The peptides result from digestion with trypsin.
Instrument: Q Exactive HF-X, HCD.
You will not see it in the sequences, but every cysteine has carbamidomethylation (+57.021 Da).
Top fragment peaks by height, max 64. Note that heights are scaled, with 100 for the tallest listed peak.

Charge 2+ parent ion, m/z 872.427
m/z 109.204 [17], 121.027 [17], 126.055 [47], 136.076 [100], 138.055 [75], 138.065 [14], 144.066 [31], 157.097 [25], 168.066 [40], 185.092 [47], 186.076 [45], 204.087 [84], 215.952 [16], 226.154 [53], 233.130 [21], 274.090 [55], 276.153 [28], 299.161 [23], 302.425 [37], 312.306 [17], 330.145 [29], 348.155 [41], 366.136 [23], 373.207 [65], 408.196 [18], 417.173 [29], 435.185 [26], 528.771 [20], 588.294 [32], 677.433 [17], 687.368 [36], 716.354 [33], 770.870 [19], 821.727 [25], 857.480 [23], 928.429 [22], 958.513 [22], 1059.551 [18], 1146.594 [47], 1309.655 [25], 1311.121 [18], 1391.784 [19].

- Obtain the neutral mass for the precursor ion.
  Subtract 1.00728 from the m/z and multiply the result by 2: 1742.839 Da.

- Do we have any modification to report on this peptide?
  No, none.

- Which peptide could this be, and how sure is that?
  SPYSYSTTAVVTNPKE
Confidence in the match: confident, 99%
Also possible: none in contention

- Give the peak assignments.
  imm(Y) at 136.076, a2 at 157.097, b2 at 185.092, internal PK at 226.154, y2 at 276.153, b3-H2O at 330.145, b3 at 348.155, y3 at 373.207, b4-H2O at 417.173, b4 at 435.185, y5 at 588.294, y6 at 687.368, y8 at 857.480, y9 at 958.513, y10 at 1059.551, y11 at 1146.594, y12 at 1309.655

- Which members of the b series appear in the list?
  b2, b3 and b4.

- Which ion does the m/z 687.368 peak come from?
  m/z 687.368 is assigned as y6, that is, the last 6 residues (VTNPKE), charge 1+.

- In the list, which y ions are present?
  y2, y3, y5, y6, y8, y9, y10, y11 and y12.